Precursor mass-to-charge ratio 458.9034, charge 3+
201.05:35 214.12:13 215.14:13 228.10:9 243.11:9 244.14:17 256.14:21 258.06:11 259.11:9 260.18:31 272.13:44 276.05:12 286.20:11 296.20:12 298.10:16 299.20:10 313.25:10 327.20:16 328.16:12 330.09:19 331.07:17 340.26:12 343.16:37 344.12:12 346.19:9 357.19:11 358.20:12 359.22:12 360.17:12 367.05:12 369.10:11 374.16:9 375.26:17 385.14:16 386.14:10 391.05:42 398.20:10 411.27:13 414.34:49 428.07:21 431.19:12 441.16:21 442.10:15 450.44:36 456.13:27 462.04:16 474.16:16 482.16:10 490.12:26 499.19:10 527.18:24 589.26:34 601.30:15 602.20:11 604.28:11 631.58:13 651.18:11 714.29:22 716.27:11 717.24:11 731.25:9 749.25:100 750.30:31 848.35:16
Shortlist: {"AEAIAAVC[Carbamidomethyl]DDVLK": 0.99}
Modified residues: carbamidomethylation on C8; Precursor mass error: +1.7 ppm; Matched intensity: 36%; Cleavages seen: 10 of 12; Protein match: Fumarate hydratase class II (fumC, P07343); Location: 69-81; Taxon: Bacillus subtilis; Measured neutral mass: 1373.688 Da
Peak annotations: y6 (749.25) | b3 (272.13) | b2 (201.05) | y5 (589.26) | y6 iso1 (750.30) | y2 (260.18) | b5 (456.13) | b6 (527.18) | y6++ (375.26) | y7 (848.35) | y4 (474.16) | b4 (385.14) | y3 (359.22) | a4 (357.19) | y2-NH3 (243.11)

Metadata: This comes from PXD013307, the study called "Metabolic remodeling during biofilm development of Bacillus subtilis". The biological source of the sample is Bacillus subtilis subsp. subtilis NCIB 3610 = ATCC 6051 = DSM 10. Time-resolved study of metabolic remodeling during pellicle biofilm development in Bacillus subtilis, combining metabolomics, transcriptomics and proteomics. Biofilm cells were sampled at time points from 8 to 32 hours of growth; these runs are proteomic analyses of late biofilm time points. Proteolysis was carried out with trypsin. Fragmentation | HCD. Low-resolution MS/MS; allow 0.5 m/z on fragment masses.